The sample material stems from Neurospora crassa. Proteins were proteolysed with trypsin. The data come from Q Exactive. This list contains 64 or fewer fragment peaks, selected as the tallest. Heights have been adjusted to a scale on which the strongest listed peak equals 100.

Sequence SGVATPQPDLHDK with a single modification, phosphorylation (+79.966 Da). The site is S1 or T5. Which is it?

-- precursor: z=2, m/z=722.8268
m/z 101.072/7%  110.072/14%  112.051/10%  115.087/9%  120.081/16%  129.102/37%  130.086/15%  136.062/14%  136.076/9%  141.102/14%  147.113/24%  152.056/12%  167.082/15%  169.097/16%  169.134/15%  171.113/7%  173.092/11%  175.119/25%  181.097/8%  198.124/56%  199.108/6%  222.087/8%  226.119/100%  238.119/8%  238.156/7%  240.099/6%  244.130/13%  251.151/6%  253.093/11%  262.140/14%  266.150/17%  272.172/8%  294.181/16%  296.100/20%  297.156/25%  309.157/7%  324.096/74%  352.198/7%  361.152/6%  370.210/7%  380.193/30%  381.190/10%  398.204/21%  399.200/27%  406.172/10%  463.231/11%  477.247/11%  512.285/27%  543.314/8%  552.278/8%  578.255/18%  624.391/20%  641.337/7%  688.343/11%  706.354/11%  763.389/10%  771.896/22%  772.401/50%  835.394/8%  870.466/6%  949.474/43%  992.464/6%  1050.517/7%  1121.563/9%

site: S1 | peptide: S[+79.9663]GVATPQPDLHDK. The ion evidence from b3 at 324.096, y9 at 1050.517 and y10 at 1121.563 matches a modified S1 and not a modification on T5.

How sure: confident
Fragment matches: 101.072 -> imm. Q, 110.072 -> imm. H, 129.102 -> y1-18, 130.086 -> y1-17, 147.113 -> y1, 171.113 -> internal VA, 173.092 -> internal AT, 181.097 -> internal TP-18, 199.108 -> internal TP, 226.119 -> b3-98, 244.130 -> y2-18, 251.151 -> internal LH, 253.093 -> internal HD, 262.140 -> y2, 296.100 -> a3, 297.156 -> b4-98, 324.096 -> b3, 381.190 -> y3-18, 398.204 -> b5-98, 399.200 -> y3, 463.231 -> internal PDLH, 512.285 -> y4, 552.278 -> y10-18^2, 578.255 -> internal PDLHD, 688.343 -> internal PQPDLH, 706.354 -> y6-18, 835.394 -> b9-98, 949.474 -> y8, 1050.517 -> y9, 1121.563 -> y10